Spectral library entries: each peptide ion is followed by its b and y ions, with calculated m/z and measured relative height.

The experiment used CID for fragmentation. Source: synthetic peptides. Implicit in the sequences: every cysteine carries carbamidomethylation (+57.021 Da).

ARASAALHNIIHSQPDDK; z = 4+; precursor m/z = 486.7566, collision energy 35
[147.113,2] (y1)
[150.095,1] (b3++)
[189.087,1] (y3++)
[228.146,2] (b2)
[229.130,1] (b5++)
[260.149,1] (b8+++)
[262.140,28] (y2)
[276.128,1] (y7+++)
[298.163,1] (b9+++)
[299.183,1] (b3)
[321.190,1] (b7++)
[345.159,2] (y6++)
[351.517,1] (y9+++)
[373.552,2] (b11+++)
[377.167,2] (y3)
[389.532,9] (y10+++)
[389.720,9] (b8++)
[413.688,2] (y7++)
[419.239,9] (b12+++)
[435.218,7] (y11+++)
[446.741,10] (b9++)
[448.249,8] (b13+++)
[457.252,2] (b5)
[470.230,6] (y8++)
[472.913,4] (y12+++)
[474.219,10] (y4)
[490.936,8] (b14+++)
[503.283,11] (b10++)
[520.271,1] (y14+++)
[523.287,1] (b15+++)
[526.772,1] (y9++)
[528.289,7] (b6)
[549.281,2] (y15+++)
[559.825,10] (b11++)
[561.629,100] (b16+++)
[583.794,6] (y10++)
[599.971,22] (b17+++)
[602.278,1] (y5)
[628.355,7] (b12++)
[641.373,11] (b7)
[652.323,9] (y11++)
[671.871,3] (b13++)
[689.310,5] (y6)
[735.900,8] (b14++)
[744.384,2] (y13++)
[778.432,1] (b8)
[784.426,1] (b15++)
[826.369,2] (y7)
[841.940,1] (b16++)
[939.453,1] (y8)
[1005.559,1] (b10)
[1052.537,1] (y9)
[1118.643,1] (b11)

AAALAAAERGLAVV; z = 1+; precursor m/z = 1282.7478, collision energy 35
[398.240,5] (b5)
[469.277,10] (b6)
[540.314,8] (b7)
[614.398,45] (y6)
[669.357,9] (b8)
[743.441,3] (y7)
[814.478,8] (y8)
[825.458,57] (b9)
[882.479,10] (b10)
[885.515,10] (y9)
[956.552,10] (y10)
[995.563,13] (b11)
[1066.600,42] (b12)
[1069.636,7] (y11)
[1140.674,13] (y12)
[1165.669,100] (b13)
[1211.711,3] (y13)

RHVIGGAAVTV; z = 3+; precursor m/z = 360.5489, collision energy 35
[110.071,1] (H immonium)
[118.086,4] (y1)
[147.587,1] (b2++)
[197.121,1] (b3++)
[219.134,7] (y2)
[253.664,3] (b4++)
[282.174,1] (b5++)
[294.167,1] (b2)
[310.685,1] (b6++)
[318.202,1] (y3)
[346.204,1] (b7++)
[381.722,9] (b8++)
[389.239,1] (y4)
[393.236,3] (b3)
[431.256,41] (b9++)
[460.277,1] (y5)
[481.780,100] (b10++)
[506.320,1] (b4)
[517.298,1] (y6)
[563.341,1] (b5)
[574.320,1] (y7)
[620.363,1] (b6)
[687.404,1] (y8)
[691.400,1] (b7)
[762.437,2] (b8)
[861.505,1] (b9)

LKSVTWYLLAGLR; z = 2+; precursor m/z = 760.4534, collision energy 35
[242.186,12] (b2)
[288.203,3] (y2)
[329.218,5] (b3)
[345.224,17] (y3)
[358.211,1] (b6++)
[403.250,1] (y7++)
[416.262,25] (y4)
[428.287,10] (b4)
[496.284,1] (b8++)
[496.290,1] (y8++)
[529.334,36] (b5)
[529.346,36] (y5)
[552.826,1] (b9++)
[588.345,1] (b10++)
[596.348,1] (y10++)
[616.856,1] (b11++)
[639.864,1] (y11++)
[642.430,31] (y6)
[673.398,1] (b12++)
[703.911,32] (y12++)
[715.414,20] (b6)
[805.493,59] (y7)
[878.477,12] (b7)
[991.561,76] (b8)
[991.572,76] (y8)
[1092.620,81] (y9)
[1104.645,15] (b9)
[1175.682,16] (b10)
[1191.688,27] (y10)
[1232.704,2] (b11)
[1278.720,100] (y11)
[1345.788,6] (b12)
[1406.815,1] (y12)

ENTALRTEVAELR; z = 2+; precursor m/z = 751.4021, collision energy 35
[244.093,1] (b2)
[288.203,64] (y2)
[343.185,1] (b6++)
[345.140,1] (b3)
[409.224,1] (y7++)
[416.178,1] (b4)
[417.246,3] (y3)
[458.230,1] (b8++)
[487.275,2] (y8++)
[488.283,7] (y4)
[507.764,1] (b9++)
[529.262,2] (b5)
[543.283,2] (b10++)
[579.336,5] (y10++)
[587.351,24] (y5)
[607.804,2] (b11++)
[629.859,4] (y11++)
[664.346,3] (b12++)
[685.363,8] (b6)
[686.881,72] (y12++)
[716.394,12] (y6)
[786.410,3] (b7)
[817.441,20] (y7)
[915.453,21] (b8)
[973.543,2] (y8)
[1014.521,10] (b9)
[1085.559,13] (b10)
[1086.627,8] (y9)
[1157.664,1] (y10)
[1214.601,100] (b11)
[1258.711,1] (y11)
[1327.685,14] (b12)
[1372.754,1] (y12)

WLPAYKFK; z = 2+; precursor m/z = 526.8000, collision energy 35
[293.173,1] (y4++)
[294.181,1] (y2)
[300.171,25] (b2)
[377.218,18] (y6++)
[380.213,2] (b6++)
[397.223,1] (b3)
[422.276,1] (y3)
[468.261,3] (b4)
[585.340,3] (y4)
[631.324,2] (b5)
[656.377,2] (y5)
[753.429,100] (y6)
[759.419,1] (b6)
[866.513,1] (y7)
[906.487,2] (b7)

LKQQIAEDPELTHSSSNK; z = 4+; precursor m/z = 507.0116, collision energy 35
[147.113,1] (y1)
[218.114,1] (y4++)
[242.186,4] (b2)
[249.655,1] (b4++)
[254.124,1] (y7+++)
[261.156,1] (y2)
[261.630,1] (y5++)
[306.197,9] (b5++)
[330.159,1] (y6++)
[334.833,1] (y9+++)
[341.716,9] (b6++)
[348.188,1] (y3)
[367.184,40] (y10+++)
[370.245,2] (b3)
[380.683,4] (y7++)
[405.526,7] (y11+++)
[406.237,10] (b7++)
[435.220,1] (y4)
[437.225,5] (y8++)
[448.541,3] (y12+++)
[463.751,25] (b8++)
[472.220,13] (y13+++)
[498.303,12] (b4)
[501.932,1] (b13+++)
[509.914,1] (y14+++)
[512.277,1] (b9++)
[522.252,2] (y5)
[550.273,99] (y10++)
[552.601,3] (y15+++)
[576.798,1] (b10++)
[595.287,9] (y16+++)
[607.786,52] (y11++)
[611.388,8] (b5)
[633.340,1] (b11++)
[637.985,14] (y17+++)
[659.311,1] (y6)
[672.307,100] (y12++)
[682.425,6] (b6)
[707.826,78] (y13++)
[752.394,1] (b13++)
[760.358,1] (y7)
[764.368,4] (y14++)
[811.467,2] (b7)
[873.442,1] (y8)
[882.942,1] (b16++)
[892.427,1] (y16++)
[926.494,5] (b8)
[1002.485,1] (y9)
[1023.547,1] (b9)
[1099.538,1] (y10)
[1214.565,1] (y11)

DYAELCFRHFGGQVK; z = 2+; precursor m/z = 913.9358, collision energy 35
[279.098,2] (b2)
[350.135,4] (b3)
[374.240,1] (y3)
[431.261,3] (y4)
[479.177,5] (b4)
[488.283,8] (y5)
[528.234,3] (b8++)
[538.293,7] (y9++)
[592.261,6] (b5)
[596.764,8] (b9++)
[618.309,8] (y10++)
[635.351,15] (y6)
[670.298,10] (b10++)
[674.851,15] (y11++)
[698.809,5] (b11++)
[727.320,8] (b12++)
[739.372,34] (y12++)
[752.292,8] (b6)
[772.410,21] (y7)
[774.891,15] (y13++)
[791.349,67] (b13++)
[840.883,48] (b14++)
[856.422,100] (y14++)
[928.511,9] (y8)
[1055.462,22] (b8)
[1075.580,11] (y9)
[1192.520,17] (b9)
[1235.610,12] (y10)
[1339.589,12] (b10)
[1348.694,5] (y11)
[1396.610,6] (b11)
[1453.632,4] (b12)
[1477.737,1] (y12)
[1548.774,1] (y13)
[1581.690,5] (b13)
[1680.759,4] (b14)

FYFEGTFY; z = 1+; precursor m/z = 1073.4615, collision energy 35
[311.139,4] (b2)
[329.150,1] (y2)
[430.197,1] (y3)
[458.207,10] (b3)
[487.219,2] (y4)
[587.250,19] (b4)
[616.261,29] (y5)
[644.271,6] (b5)
[745.319,68] (b6)
[763.330,45] (y6)
[892.388,100] (b7)
[926.393,1] (y7)

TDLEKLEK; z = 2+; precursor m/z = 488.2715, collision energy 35
[147.113,8] (y1)
[217.082,33] (b2)
[259.171,1] (y4++)
[276.155,6] (y2)
[294.155,1] (b5++)
[323.692,1] (y5++)
[330.166,10] (b3)
[350.697,1] (b6++)
[380.234,100] (y6++)
[389.239,17] (y3)
[437.748,34] (y7++)
[459.209,15] (b4)
[517.334,34] (y4)
[587.304,4] (b5)
[646.377,55] (y5)
[700.388,11] (b6)
[759.461,96] (y6)
[829.430,38] (b7)
[874.488,9] (y7)